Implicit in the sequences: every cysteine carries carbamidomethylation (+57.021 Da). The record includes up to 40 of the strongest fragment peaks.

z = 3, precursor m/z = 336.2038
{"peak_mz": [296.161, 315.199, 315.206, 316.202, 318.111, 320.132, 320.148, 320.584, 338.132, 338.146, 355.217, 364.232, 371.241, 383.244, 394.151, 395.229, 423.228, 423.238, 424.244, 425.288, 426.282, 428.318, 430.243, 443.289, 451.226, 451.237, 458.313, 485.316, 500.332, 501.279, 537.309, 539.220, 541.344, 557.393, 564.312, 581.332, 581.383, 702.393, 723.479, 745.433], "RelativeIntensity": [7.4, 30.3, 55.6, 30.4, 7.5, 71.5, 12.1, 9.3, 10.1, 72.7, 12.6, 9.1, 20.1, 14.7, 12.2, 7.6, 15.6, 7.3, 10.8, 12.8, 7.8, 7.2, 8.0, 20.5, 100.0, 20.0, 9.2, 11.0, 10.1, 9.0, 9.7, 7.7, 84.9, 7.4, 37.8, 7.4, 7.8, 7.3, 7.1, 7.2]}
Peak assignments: 315.21 is y3, 320.13 is b3-H2O, 338.15 is b3, 395.23 is b7²⁺, 425.29 is y4-H2O, 443.29 is y4, 451.23 is b4, 564.31 is b5
Sequence: HAELLKPAK
Estimated probability: 0.98
Molecular formula: C46H79N13O12
Monoisotopic mass: 1005.5971 Da
Error: -7.5 ppm
Matched intensity: 46%
Species: Caulobacter vibrioides
Order taken from the database: H1-E3, A8-K9

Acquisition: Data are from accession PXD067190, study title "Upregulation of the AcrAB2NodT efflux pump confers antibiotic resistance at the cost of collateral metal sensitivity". The sample was prepared from Caulobacter vibrioides. Sample conditions: material: whole cells (total protein fraction). Digestion: trypsin. Instrument | timsTOF Pro.